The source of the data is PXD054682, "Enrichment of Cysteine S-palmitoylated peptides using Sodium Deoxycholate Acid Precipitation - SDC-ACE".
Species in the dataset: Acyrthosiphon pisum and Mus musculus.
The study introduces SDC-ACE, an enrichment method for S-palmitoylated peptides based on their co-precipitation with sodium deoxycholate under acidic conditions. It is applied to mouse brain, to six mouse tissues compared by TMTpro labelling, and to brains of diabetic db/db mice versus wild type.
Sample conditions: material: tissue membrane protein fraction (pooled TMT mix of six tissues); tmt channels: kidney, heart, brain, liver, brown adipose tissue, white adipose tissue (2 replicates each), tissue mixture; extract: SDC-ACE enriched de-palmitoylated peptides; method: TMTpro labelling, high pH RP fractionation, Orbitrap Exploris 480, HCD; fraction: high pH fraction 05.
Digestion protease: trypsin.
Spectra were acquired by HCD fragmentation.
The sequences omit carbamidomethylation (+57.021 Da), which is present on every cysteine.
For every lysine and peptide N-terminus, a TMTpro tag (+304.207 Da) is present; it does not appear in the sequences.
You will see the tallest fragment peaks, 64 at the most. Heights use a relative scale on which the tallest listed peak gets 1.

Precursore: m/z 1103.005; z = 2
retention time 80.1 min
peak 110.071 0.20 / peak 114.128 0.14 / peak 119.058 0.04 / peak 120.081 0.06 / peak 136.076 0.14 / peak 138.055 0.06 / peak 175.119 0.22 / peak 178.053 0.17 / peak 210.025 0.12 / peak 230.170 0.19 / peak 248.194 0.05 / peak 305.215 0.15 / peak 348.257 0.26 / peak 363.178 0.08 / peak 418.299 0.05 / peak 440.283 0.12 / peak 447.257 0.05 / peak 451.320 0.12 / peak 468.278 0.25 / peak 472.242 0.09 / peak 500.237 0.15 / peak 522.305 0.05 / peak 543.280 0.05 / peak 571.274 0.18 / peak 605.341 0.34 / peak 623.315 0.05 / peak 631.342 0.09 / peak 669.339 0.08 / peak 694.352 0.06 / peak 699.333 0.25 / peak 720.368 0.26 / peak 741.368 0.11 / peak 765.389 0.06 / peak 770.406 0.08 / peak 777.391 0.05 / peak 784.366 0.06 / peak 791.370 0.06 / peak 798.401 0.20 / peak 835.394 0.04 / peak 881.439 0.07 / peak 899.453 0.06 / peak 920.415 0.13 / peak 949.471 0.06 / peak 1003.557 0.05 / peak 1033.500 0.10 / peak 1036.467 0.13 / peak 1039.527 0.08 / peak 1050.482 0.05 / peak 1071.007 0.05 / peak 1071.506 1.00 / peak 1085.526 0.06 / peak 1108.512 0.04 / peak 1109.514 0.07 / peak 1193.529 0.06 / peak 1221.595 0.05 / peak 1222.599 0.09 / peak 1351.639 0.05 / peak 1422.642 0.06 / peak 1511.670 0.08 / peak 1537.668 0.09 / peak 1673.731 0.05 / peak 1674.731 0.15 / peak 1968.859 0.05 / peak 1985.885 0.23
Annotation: 175.119 y1, 522.305 y4, 669.339 y5, 784.366 y6, 468.278 b1, 631.342 b2, 791.370 b3, 920.415 b4, 1033.500 b5, 1193.529 b6, 605.341 y5-CH4SO, 720.368 y6-CH4SO, 835.394 y7-CH4SO, 1108.512 y9-CH4SO, 1221.595 y10-CH4SO, 1673.731 y13-CH4SO, 440.283 a1, 1071.007 p-CH4SO++, 136.076 immonium Y, 305.215 whole tag
Match: YYCELCLDDM(+15.99)LYAR, very high, 99%
Chemical formula: C90[13C]7H146N20[15N]2O30S3; Calculated mass: 2203.9913 Da; Share of listed intensity explained: 31%; Protein match: Ras/Rap GTPase-activating protein SynGAP (Syngap1, F6SEU4); Location: 280-293; Species: Mus musculus; Residues whose order the peaks leave open: L7-D8, L11-A13